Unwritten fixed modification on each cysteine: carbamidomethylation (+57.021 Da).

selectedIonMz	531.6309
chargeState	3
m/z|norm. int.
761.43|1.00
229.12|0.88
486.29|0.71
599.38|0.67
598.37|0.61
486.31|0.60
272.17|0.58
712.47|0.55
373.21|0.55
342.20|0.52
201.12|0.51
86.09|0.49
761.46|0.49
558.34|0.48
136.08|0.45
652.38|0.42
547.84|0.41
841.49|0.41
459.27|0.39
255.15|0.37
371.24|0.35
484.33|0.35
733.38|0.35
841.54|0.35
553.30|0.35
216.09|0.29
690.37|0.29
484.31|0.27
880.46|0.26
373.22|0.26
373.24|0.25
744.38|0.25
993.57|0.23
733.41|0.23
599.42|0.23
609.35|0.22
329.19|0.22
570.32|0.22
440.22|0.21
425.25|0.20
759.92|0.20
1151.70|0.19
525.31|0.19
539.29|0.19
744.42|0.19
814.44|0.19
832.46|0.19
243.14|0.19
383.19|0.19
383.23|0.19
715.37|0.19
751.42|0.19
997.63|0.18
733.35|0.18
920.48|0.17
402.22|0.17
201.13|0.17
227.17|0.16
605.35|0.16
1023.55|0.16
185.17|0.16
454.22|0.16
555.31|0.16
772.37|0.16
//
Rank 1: SQLLQYVYNLVPR
Confidence in the match: almost certain
Other contenders: nothing close
Theoretical neutral mass: 1591.8722 Da
Intensity explained: 31%
Backbone bonds with an ion: 8 of 12
Protein match: DNA replication licensing factor MCM4 (MCM4, P33991)
Position in protein: 517-529
Fragment ions: 86.09 Imm-L/I, 136.08 Imm-Y, 255.15 y2-NH3+, 272.17 y2+, 329.19 b3+, 371.24 y3+, 425.25 b4-NH3+, 484.33 y4+, 553.30 b5-NH3+, 570.32 b5+, 598.37 y5+, 715.37 b6-H2O+, 733.38 b6+, 744.42 y6-NH3+, 761.43 y6+, 814.44 b7-H2O+, 832.46 b7+, 1023.55 y8+

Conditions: The sample comes from Homo sapiens. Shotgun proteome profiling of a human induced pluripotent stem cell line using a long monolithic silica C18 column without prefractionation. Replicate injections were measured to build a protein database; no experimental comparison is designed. The protein sample was treated with trypsin for digestion. The data come from TripleTOF 5600.